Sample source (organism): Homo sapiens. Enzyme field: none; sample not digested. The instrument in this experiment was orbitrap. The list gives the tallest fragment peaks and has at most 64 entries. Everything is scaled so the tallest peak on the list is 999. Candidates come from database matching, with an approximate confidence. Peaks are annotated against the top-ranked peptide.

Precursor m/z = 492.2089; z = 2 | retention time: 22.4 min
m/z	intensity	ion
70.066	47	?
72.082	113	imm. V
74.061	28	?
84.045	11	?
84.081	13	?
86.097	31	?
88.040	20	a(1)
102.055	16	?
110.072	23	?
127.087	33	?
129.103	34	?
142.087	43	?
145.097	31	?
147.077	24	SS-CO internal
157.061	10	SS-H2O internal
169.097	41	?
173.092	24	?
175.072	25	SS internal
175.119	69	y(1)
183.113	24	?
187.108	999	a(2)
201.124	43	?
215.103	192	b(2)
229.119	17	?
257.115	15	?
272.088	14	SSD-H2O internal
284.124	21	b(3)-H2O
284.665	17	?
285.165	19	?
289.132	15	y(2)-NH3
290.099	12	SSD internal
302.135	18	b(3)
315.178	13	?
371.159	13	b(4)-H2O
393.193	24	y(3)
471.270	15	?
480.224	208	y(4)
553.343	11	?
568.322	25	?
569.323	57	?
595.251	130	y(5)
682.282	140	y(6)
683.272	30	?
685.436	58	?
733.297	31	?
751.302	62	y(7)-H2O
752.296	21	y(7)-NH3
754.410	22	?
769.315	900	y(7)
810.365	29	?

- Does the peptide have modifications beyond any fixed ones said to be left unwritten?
  No, none to report.

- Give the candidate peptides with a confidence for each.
  DVSSDSSMR
Assignment confidence: very strong, 99%

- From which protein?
  Non-homologous end joining factor IFFO1 (IFFO1, Q0D2I5), residues 551 to 559.